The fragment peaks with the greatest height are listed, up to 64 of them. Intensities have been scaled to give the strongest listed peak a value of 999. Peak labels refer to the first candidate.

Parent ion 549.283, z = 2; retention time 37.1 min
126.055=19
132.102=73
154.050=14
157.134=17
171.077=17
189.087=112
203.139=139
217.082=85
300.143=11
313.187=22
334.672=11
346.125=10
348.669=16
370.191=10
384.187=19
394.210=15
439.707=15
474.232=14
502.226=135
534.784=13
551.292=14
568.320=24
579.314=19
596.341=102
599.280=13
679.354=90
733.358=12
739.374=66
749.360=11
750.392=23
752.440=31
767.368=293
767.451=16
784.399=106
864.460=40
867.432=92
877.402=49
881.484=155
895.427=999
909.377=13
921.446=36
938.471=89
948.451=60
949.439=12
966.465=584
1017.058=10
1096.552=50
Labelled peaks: 132.10 y1; 203.14 y2; 596.34 y6; 752.44 y7; 881.48 y8; 217.08 b2; 346.13 b3; 502.23 b4; 599.28 b5; 300.14 b5 2+; 348.67 b6 2+; 767.37 b7; 384.19 b7 2+; 895.43 b8; 966.47 b9; 313.19 y3-H2O; 579.31 y6-NH3; 864.46 y8-NH3; 749.36 b7-H2O; 439.71 b8-NH3 2+; 948.45 b9-H2O; 949.44 b9-NH3; 189.09 a2; 474.23 a4; 739.37 a7; 867.43 a8; 938.47 a9; 394.21 int. PPAQ
First choice: SEERPPAQAL
Match confidence: 99%
Chemical formula: C46H76N14O17 | Cleavages seen: 8 of 9 | From protein: Microtubule-associated protein 4 (MAP4, P27816) | Protein's organism: Homo sapiens | Order taken from the database: S1-E2

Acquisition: The sample originates from Homo sapiens. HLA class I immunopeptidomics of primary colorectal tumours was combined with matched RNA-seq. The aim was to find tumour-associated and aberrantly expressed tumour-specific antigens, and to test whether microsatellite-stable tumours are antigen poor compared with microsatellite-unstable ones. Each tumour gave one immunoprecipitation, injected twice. Conditions of this sample: material: primary tumor tissue (colon); clinical group: colorectal adenocarcinoma; extract: HLA class I peptides (W6/32 immunoprecipitation). The peptides under study were measured in the absence of a protease digestion step. Data acquired on Orbitrap Ascend.